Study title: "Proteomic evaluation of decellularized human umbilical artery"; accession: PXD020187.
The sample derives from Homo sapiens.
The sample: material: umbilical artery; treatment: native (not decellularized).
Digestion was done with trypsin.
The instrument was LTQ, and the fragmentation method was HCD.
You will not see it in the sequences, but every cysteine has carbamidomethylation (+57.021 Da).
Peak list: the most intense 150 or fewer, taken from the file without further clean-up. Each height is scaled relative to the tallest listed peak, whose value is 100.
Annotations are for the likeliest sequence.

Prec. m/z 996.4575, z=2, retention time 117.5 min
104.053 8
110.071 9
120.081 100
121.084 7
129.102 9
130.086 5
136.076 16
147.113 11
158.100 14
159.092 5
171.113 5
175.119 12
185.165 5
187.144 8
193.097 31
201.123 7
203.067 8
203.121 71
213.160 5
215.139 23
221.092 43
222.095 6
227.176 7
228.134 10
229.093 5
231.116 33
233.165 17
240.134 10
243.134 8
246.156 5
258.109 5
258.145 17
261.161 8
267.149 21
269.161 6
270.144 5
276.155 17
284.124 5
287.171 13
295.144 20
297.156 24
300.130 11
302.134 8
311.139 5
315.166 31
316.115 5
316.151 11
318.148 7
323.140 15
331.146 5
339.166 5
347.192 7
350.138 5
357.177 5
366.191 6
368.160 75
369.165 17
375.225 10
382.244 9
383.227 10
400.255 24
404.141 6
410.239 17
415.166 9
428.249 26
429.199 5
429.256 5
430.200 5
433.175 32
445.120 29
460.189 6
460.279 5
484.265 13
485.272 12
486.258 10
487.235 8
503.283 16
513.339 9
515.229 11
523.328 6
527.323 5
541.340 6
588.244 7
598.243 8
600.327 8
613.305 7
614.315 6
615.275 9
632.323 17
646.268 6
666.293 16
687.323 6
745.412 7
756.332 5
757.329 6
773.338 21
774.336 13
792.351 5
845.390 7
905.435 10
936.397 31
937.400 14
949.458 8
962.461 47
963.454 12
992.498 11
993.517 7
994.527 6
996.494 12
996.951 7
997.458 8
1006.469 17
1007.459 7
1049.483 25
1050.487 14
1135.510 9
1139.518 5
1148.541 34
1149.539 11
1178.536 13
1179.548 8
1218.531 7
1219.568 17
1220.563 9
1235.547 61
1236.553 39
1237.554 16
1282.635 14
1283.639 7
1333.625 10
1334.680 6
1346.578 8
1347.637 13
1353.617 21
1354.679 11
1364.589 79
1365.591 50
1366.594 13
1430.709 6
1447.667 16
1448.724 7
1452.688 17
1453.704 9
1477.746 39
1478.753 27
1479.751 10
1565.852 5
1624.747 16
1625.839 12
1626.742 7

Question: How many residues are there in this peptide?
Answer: 16 residues in total.

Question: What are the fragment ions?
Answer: y1 +R = 175.12 | y2 +A = 246.16 | y4 +TH = 484.27 | y5 +E = 613.31 | y6 +C = 773.34 | y7 +Y = 936.40 | y8 +L = 1049.48 | y9 +E = 1178.54 | y10 +G = 1235.55 | y11 +E = 1364.59 | y13 +FI = 1624.75 | b2 +GY = 221.09 | b3 +F = 368.16 | b4 +F = 515.23 | b10 = 1219.57 | y3-NH3 = 366.19 | y10-NH3 = 1218.53 | y11-H2O = 1346.58 | a2 = 193.10 | a4 = 487.24 | EGE internal = 316.12 | IEGE internal = 429.20 | imm(H) = 110.07 | imm(F) = 120.08 | imm(Y) = 136.08 | imm(F) 13C = 121.08 | b2 13C = 222.10 | b3 13C = 369.17 | y6 13C = 774.34 | y7 13C = 937.40 | y8 13C = 1050.49 | y9 13C = 1179.55 | b10 13C = 1220.56 | y10 13C = 1236.55 | y10 13C2 = 1237.55 | y11 13C = 1365.59 | y11 13C2 = 1366.59

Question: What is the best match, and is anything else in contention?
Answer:
1) GYFFIEGELYCETHAR, probability 90%
Probably co-isolated: MVSDINNAWGCLEQVEK [z=2] - y1 = 147.11 | b2 = 231.12 | y2 = 276.16 | b3 = 318.15 | y3 = 375.23 | b4 = 433.18 | y4 = 503.28 | y5 = 632.32 | y6 = 745.41 | y7 = 905.44 | y8 = 962.46 | y9 = 1148.54 | y11 = 1333.63 | y12 = 1447.67